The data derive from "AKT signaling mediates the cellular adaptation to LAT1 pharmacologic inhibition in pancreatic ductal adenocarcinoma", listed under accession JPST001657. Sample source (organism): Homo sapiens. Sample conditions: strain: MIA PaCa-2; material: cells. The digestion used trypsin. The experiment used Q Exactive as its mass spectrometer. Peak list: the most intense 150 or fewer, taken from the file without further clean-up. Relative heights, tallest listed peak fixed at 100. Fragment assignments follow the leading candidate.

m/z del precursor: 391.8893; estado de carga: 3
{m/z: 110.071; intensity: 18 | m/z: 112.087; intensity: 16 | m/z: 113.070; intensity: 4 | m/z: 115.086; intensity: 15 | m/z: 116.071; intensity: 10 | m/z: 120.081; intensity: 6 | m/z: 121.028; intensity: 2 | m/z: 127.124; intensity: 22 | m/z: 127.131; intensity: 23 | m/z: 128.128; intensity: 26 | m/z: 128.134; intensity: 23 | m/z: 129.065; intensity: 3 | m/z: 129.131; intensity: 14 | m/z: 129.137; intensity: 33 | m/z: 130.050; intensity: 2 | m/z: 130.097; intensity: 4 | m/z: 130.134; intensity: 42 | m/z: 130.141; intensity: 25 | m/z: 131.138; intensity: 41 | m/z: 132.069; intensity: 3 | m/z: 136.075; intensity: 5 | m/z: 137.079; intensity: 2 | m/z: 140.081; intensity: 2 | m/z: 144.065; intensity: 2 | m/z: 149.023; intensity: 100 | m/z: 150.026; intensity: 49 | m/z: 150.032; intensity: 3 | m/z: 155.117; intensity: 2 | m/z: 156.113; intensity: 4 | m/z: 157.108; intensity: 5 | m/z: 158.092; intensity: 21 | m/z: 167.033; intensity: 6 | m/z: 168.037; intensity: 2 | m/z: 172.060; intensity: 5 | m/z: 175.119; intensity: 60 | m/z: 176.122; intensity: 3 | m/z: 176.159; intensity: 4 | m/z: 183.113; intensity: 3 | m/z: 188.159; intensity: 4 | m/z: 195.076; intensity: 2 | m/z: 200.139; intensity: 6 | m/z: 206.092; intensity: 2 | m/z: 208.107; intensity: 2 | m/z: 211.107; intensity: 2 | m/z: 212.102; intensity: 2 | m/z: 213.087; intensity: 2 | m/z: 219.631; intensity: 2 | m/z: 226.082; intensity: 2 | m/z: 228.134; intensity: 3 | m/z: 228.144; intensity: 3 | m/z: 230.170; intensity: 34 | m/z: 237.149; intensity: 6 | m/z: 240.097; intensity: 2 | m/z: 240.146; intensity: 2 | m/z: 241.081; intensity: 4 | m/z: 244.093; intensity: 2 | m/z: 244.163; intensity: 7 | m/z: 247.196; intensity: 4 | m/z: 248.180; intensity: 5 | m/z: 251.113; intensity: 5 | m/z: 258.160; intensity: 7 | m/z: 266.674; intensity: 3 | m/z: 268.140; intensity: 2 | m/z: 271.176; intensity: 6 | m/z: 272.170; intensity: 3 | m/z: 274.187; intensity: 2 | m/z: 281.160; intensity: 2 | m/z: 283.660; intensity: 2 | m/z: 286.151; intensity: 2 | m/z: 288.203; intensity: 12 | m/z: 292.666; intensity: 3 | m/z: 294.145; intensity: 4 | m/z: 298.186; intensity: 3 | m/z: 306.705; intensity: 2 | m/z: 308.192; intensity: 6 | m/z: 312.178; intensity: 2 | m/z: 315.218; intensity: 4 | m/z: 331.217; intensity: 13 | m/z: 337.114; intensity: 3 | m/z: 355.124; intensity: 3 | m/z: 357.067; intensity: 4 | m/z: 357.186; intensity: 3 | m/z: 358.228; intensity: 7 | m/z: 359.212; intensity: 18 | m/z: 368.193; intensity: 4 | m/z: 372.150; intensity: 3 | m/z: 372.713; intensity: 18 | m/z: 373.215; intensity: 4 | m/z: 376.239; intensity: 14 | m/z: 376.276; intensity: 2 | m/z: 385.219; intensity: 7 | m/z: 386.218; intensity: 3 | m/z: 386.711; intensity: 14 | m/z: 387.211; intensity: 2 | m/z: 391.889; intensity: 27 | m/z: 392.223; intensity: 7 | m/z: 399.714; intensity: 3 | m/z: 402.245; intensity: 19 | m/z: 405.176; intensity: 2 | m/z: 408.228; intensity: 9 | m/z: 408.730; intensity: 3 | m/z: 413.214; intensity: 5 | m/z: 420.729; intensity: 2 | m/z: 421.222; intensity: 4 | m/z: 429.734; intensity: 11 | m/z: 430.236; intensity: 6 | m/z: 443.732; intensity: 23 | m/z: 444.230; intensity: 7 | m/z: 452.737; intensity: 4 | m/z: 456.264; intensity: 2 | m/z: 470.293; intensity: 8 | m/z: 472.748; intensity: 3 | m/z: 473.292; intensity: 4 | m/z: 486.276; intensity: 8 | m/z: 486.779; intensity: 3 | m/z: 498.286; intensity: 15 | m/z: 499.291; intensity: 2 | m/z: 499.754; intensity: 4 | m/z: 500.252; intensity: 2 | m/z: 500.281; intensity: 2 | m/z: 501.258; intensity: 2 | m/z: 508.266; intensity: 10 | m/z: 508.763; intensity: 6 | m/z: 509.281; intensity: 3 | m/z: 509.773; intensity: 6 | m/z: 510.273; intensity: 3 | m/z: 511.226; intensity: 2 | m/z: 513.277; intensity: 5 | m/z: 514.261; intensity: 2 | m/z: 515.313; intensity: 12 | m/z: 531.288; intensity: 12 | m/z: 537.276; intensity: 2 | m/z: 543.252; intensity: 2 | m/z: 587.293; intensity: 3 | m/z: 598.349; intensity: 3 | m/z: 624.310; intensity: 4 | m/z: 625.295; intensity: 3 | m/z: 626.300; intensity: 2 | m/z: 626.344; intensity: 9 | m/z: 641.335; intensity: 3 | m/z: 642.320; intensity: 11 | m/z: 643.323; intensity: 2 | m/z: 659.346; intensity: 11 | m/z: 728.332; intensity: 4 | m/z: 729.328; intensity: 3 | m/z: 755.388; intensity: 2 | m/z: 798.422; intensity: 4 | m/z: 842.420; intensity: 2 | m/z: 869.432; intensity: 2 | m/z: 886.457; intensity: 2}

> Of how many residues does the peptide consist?
7 residues in total.

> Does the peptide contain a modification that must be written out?
The answer is yes: a TMT 6/10/11-plex tag on the N-terminus.

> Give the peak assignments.
112.087 = Imm-R-NH3 | 127.124 = reporter | 127.131 = reporter | 128.128 = reporter | 128.134 = reporter | 129.131 = reporter | 129.137 = reporter | 130.134 = reporter | 130.141 = reporter | 131.138 = reporter | 157.108 = y1-H2O | 158.092 = y1-NH3 | 175.119 = y1 | 176.122 = y1 iso1 | 230.170 = cleaved tag | 258.160 = b2++ | 271.176 = y2-NH3 | 288.203 = y2 | 331.217 = a1 | 359.212 = b1 | 372.150 = QEN internal | 385.219 = y3-NH3 | 386.218 = y3-NH3 iso1 | 386.711 = b4++ | 387.211 = b4++ iso1 | 391.889 = parent+++ | 392.223 = parent+++ iso1 | 399.714 = y6-NH3++ | 402.245 = y3 | 408.228 = y6++ | 408.730 = y6++ iso1 | 443.732 = b5++ | 444.230 = b5++ iso1 | 498.286 = b2-NH3 | 499.291 = b2-NH3 iso1 | 513.277 = y4-H2O | 514.261 = y4-NH3 | 515.313 = b2 | 531.288 = y4 | 626.344 = b3-NH3 | 641.335 = y5-H2O | 642.320 = y5-NH3 | 643.323 = y5-NH3 iso1 | 659.346 = y5 | 755.388 = b4-NH3 | 798.422 = y6-NH3 | 869.432 = b5-NH3 | 886.457 = b5

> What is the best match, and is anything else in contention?
(tmt)-ERQENLR (confident, 99%)

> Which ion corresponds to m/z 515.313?
The peak at m/z 515.313 is b2: the first 2 residues (ER), charge 1+.